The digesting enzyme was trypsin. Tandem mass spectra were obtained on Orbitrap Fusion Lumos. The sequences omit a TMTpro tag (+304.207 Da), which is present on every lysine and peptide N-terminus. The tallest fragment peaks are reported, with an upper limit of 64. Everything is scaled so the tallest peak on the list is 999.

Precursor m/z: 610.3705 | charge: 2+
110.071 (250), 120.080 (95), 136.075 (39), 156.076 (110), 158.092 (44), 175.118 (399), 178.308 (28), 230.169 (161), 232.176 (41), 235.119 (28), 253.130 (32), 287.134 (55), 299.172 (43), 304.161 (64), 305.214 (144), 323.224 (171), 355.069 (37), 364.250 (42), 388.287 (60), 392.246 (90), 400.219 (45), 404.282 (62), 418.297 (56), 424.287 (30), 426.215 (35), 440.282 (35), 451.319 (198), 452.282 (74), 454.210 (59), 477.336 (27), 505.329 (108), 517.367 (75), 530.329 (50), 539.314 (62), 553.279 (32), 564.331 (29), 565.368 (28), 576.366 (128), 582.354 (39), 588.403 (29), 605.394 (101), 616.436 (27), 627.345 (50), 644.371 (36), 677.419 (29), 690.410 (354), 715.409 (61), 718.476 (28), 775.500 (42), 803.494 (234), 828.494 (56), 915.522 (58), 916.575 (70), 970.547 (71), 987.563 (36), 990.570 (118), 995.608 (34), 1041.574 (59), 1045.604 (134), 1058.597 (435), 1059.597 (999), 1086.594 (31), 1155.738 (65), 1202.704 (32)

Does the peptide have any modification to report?
No modifications to list.

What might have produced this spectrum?
SIANLIER (confidence 99%)

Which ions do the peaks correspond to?
175.118 is y1; 690.410 is b4; 803.494 is b5; 305.214 is whole tag; 576.366 is b3; 505.329 is b2; 392.246 is b1; 916.575 is b6; 304.161 is y2; 715.409 is y6; 828.494 is y7; 287.134 is y2-NH3; 627.345 is y5-NH3; 530.329 is y4; 400.219 is y3-NH3; 158.092 is y1-NH3; 299.172 is int IAN; 775.500 is a5; 364.250 is a1; 644.371 is y5; 477.336 is a2

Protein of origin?
DNA-directed RNA polymerase III subunit RPC3 (Polr3c, Q9D483), residues 441 to 448.

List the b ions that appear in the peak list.
b1, b2, b3, b4, b5 and b6.

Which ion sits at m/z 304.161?
The identity of the m/z 304.161 peak is y2: the last 2 residues (ER), charge 1+.